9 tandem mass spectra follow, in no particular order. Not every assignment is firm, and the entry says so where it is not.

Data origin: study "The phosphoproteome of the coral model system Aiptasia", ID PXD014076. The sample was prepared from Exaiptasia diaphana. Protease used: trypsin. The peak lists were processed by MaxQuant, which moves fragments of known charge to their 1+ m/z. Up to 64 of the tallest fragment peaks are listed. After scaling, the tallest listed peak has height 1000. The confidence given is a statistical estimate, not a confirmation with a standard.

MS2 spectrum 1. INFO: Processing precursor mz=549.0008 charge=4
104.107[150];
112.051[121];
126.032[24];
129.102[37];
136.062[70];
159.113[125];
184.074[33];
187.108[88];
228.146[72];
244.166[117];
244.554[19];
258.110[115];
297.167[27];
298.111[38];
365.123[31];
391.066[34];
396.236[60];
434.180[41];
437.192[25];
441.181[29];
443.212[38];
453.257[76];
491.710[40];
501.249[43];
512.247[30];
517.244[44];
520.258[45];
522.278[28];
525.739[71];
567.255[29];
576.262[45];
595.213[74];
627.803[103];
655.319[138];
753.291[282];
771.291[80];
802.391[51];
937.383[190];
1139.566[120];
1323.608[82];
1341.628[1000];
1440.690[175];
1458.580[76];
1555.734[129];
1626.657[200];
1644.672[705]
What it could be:
- RAS(ph)VGSDVSDTHVDEEGKPK 0.98
PTMs: phosphorylation on S3; Cleavages seen: 9 of 19; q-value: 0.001; Neutral mass: 2191.974 Da
Assigned peaks: y1-H2O = 129.102; VS-CO internal = 159.113; VS internal = 187.108; b2 = 228.146; y2 = 244.166; b3-H3PO4 = 297.167; b4-H3PO4 = 396.236; b5-H3PO4 = 453.257; y16+++ = 567.255; y11++ = 627.803; b7-H3PO4 = 655.319; b7 = 753.291; y7 = 802.391; y10 = 1139.566; y12-H2O = 1323.608; y12 = 1341.628; y13 = 1440.690; y14 = 1555.734

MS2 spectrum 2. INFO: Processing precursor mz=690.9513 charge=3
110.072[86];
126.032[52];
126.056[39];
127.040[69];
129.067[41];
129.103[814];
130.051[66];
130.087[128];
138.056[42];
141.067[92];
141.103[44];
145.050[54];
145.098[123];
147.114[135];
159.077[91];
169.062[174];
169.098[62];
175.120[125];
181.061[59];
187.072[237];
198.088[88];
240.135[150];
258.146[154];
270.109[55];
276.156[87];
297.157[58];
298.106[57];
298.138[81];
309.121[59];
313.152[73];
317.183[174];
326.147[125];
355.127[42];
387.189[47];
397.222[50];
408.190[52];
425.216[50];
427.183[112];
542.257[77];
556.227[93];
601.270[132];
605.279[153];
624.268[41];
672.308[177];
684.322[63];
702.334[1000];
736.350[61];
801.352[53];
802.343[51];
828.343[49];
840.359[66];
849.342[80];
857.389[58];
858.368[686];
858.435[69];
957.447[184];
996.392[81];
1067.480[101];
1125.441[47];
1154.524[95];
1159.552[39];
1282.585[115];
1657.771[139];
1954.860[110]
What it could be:
- EGEGES(ph)DKAEEKPAEEEK 0.90
PTMs: phosphorylation on S6; Cleavages seen: 6 of 17; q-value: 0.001; Neutral mass: 2069.832 Da
Assigned peaks: y1-H2O = 129.103; y1-NH3 = 130.087; y1 = 147.114; a2 = 159.077; b2-H2O = 169.062; b2 = 187.072; y2-H2O = 258.146; y2 = 276.156; b3-H2O = 298.106; PAE internal = 298.138; b4-H2O = 355.127; y3-H2O = 387.189; PAEE internal = 427.183; PAEEE internal = 556.227; y5 = 605.279; y6-H2O = 684.322; y6 = 702.334; y13-H3PO4++ = 736.350; y10 = 1159.552; y15-H3PO4 = 1657.771

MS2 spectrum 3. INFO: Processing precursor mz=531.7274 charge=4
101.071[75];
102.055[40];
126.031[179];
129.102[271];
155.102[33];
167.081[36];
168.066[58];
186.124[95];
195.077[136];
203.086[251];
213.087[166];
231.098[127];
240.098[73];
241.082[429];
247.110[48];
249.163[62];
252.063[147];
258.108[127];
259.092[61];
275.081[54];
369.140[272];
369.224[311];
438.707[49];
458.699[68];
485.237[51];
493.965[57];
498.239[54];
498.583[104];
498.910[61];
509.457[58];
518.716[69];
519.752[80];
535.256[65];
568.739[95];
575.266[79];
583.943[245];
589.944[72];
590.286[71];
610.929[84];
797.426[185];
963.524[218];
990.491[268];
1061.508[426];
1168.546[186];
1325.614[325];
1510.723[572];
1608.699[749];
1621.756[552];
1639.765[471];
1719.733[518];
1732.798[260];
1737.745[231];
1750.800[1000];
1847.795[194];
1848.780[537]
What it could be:
- EEQEGKGTES(ph)GDNADKPPR 0.98
PTMs: phosphorylation on S10; Cleavages seen: 8 of 18; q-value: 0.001; Neutral mass: 2122.880 Da
Assigned peaks: immonium Q = 101.071; a1 = 102.055; GK internal = 186.124; a2 = 231.098; EQ-H2O internal = 240.098; b2-H2O = 241.082; y4++ = 249.163; EQ internal = 258.108; b2 = 259.092; b3-H2O = 369.140; y3 = 369.224; y9++ = 485.237; y10-H3PO4++ = 519.752; y10++ = 568.739; y7 = 797.426; y13-H3PO4 = 1325.614; y15-H3PO4 = 1510.723; y15 = 1608.699; y16-H3PO4 = 1639.765; y16-H2O = 1719.733; y16 = 1737.745; y17-H2O = 1847.795; y17-NH3 = 1848.780

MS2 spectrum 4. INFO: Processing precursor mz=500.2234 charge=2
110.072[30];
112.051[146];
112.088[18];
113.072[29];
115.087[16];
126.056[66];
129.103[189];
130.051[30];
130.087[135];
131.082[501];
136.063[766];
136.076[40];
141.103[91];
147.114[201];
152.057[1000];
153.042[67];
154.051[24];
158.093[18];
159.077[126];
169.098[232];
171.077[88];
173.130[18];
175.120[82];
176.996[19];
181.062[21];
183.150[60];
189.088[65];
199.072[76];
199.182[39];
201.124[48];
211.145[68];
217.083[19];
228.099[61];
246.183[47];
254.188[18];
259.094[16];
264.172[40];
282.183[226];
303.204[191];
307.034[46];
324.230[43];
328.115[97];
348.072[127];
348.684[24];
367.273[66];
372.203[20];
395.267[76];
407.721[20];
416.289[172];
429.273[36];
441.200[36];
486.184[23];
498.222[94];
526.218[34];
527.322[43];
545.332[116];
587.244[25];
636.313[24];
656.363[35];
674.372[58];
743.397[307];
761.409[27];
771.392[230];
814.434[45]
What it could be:
- SAS(ph)EELGVK 0.99
PTMs: phosphorylation on S3; Cleavages seen: 7 of 8; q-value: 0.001; Neutral mass: 998.432 Da
Assigned peaks: y1-H2O = 129.103; y1-NH3 = 130.087; a2 = 131.082; y1 = 147.114; b2 = 159.077; b3-H3PO4 = 228.099; y2 = 246.183; y3 = 303.204; y7-H3PO4++ = 372.203; y8-H3PO4++ = 407.721; y4 = 416.289; b5-H3PO4 = 486.184; y5-H2O = 527.322; y5 = 545.332; y6-H2O = 656.363; y6 = 674.372; y7-H3PO4 = 743.397; y8-H3PO4 = 814.434

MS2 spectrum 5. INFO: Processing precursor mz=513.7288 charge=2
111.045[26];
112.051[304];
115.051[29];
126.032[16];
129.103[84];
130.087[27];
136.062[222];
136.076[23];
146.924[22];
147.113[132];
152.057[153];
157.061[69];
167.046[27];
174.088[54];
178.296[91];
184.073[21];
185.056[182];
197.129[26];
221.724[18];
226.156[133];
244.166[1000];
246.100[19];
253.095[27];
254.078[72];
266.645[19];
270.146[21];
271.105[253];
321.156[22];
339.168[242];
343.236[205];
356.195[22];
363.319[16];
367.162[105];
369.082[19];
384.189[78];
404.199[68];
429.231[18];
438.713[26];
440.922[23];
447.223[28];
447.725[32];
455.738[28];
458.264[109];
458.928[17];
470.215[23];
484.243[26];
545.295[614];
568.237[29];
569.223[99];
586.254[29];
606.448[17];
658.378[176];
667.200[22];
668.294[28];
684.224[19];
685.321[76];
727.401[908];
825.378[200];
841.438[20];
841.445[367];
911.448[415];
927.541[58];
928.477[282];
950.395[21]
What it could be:
- SNS(ph)LSDVPK 0.99
PTMs: phosphorylation on S3; Cleavages seen: 8 of 8; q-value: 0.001; Neutral mass: 1025.443 Da
Assigned peaks: y1-H2O = 129.103; y1-NH3 = 130.087; y1 = 147.113; a2 = 174.088; b2-H2O = 184.073; b2-NH3 = 185.056; VP internal = 197.129; y2-H2O = 226.156; y2 = 244.166; b3-H3PO4 = 271.105; y3 = 343.236; b3 = 369.082; b4-H3PO4 = 384.189; y4 = 458.264; y8++ = 470.215; y5 = 545.295; b6-H3PO4 = 586.254; y6 = 658.378; b6-NH3 = 667.200; b6 = 684.224; b7-H3PO4 = 685.321; y7-H3PO4 = 727.401; y7 = 825.378; y8-H3PO4 = 841.438

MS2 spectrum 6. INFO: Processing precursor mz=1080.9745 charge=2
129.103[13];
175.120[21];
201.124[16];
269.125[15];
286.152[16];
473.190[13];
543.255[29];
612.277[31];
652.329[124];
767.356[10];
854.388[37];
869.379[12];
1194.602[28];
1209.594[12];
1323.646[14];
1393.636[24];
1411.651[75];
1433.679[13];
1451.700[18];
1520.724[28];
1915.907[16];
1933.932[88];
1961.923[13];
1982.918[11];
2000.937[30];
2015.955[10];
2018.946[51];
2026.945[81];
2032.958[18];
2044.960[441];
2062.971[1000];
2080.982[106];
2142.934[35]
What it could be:
- ERQES(ph)QENLLSDTSTTSR 0.99
PTMs: phosphorylation on S5; Cleavages seen: 9 of 17; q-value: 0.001; Neutral mass: 2159.934 Da
Assigned peaks: y1 = 175.120; b2-NH3 = 269.125; b2 = 286.152; b4 = 543.255; b5-H3PO4 = 612.277; y6 = 652.329; y7 = 767.356; y8 = 854.388; b7-H3PO4 = 869.379; y11 = 1194.602; b10-H3PO4 = 1209.594; y12 = 1323.646; b12-H3PO4 = 1411.651; y13 = 1451.700; y14-H3PO4 = 1520.724; y17-H3PO4 = 1933.932

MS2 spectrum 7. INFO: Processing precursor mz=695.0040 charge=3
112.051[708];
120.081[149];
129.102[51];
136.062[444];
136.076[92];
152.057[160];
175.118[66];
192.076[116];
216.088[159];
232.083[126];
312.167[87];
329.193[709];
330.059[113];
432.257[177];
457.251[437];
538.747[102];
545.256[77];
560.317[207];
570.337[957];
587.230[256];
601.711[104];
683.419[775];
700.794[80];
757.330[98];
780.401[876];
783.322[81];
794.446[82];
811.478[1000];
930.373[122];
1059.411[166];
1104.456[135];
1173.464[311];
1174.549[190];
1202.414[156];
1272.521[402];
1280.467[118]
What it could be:
- TRQS(ph)FTEENVQLIQPGR 0.70
- T(ph)RQSFTEENVQLIQPGR 0.20
- TRQSFT(ph)EENVQLIQPGR 0.10
The fragments leave the site open.
Neutral mass: 2081.990 Da
Assigned peaks, taking the likeliest candidate: immonium F = 120.081; y1 = 175.118; y3-NH3 = 312.167; y3 = 329.193; y4 = 457.251; y5 = 570.337; b9++ = 587.230; y6 = 683.419; b11++ = 700.794; b12++ = 757.330; b6-H2O = 783.322; y7-NH3 = 794.446; y7 = 811.478; b7 = 930.373; b8 = 1059.411; b9 = 1173.464; b10-H3PO4 = 1174.549; b10 = 1272.521

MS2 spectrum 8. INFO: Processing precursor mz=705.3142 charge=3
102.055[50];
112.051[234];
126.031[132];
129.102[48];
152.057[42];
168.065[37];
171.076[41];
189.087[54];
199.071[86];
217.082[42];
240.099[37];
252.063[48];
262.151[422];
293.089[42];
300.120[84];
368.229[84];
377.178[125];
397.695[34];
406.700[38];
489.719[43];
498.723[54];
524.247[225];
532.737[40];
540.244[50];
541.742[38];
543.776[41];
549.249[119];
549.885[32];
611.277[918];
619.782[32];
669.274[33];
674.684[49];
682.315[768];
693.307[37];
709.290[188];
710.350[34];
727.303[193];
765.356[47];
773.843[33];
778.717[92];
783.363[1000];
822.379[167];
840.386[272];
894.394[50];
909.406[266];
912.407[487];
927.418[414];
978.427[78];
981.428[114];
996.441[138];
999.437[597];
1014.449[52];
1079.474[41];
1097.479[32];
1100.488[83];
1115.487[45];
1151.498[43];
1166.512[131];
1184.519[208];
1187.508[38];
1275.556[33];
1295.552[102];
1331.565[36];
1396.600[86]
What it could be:
- KGS(ph)ISSSISSTSETASFDSR 0.50
- KGSIS(ph)SSISSTSETASFDSR 0.40
- KGSISS(ph)SISSTSETASFDSR 0.05
The fragments leave the site open.
Neutral mass: 2112.921 Da
Assigned peaks, taking the likeliest candidate: immonium E = 102.055; ST-H2O internal = 171.076; ST internal = 189.087; SE-H2O internal = 199.071; SE internal = 217.082; y2 = 262.151; b4-H3PO4 = 368.229; y3 = 377.178; b10-H2O++ = 498.723; y4 = 524.247; y10-H2O++ = 541.742; b11-H2O++ = 549.249; y5 = 611.277; y6 = 682.315; b7-H2O = 709.290; b7 = 727.303; y7-H2O = 765.356; y7 = 783.363; b8-H2O = 822.379; b8 = 840.386; y8-H2O = 894.394; b9-H2O = 909.406; y8 = 912.407; b9 = 927.418; y9-H2O = 981.428; b10-H2O = 996.441; y9 = 999.437; b10 = 1014.449; b11-H2O = 1097.479; y10 = 1100.488; b11 = 1115.487; b12-H2O = 1184.519; y11 = 1187.508; b13 = 1331.565

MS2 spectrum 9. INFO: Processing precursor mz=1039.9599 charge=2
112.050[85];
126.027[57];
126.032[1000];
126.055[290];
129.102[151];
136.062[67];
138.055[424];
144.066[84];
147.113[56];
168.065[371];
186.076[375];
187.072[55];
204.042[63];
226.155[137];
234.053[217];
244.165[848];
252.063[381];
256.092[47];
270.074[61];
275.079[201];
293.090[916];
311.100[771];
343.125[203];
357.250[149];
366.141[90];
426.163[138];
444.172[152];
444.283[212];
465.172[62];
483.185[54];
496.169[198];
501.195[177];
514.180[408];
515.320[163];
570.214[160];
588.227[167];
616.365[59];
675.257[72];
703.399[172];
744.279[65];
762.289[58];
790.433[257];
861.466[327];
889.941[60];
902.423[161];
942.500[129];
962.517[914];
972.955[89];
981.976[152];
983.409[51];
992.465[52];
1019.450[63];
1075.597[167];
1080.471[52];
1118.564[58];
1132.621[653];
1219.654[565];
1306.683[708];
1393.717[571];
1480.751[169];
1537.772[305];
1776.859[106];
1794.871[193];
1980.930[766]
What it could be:
- ADS(ph)STGSSSSGLTASSTASLPK 0.50
- ADSS(ph)TGSSSSGLTASSTASLPK 0.45
The fragments leave the site open.
Neutral mass: 2077.905 Da
Assigned peaks, taking the likeliest candidate: y1-H2O = 129.102; y1 = 147.113; b2 = 187.072; y2-H2O = 226.155; y2 = 244.165; b3-H3PO4 = 256.092; b4-H3PO4 = 343.125; y3 = 357.250; b5-H3PO4 = 444.172; y4 = 444.283; b6-H3PO4 = 501.195; y5 = 515.320; b7-H3PO4 = 588.227; y6 = 616.365; b8-H3PO4 = 675.257; y7 = 703.399; b9-H3PO4 = 762.289; y8 = 790.433; y9 = 861.466; y10 = 962.517; y11 = 1075.597; y12 = 1132.621; y13 = 1219.654; y14 = 1306.683; y15 = 1393.717; y16 = 1480.751; y17 = 1537.772; y20-H3PO4 = 1794.871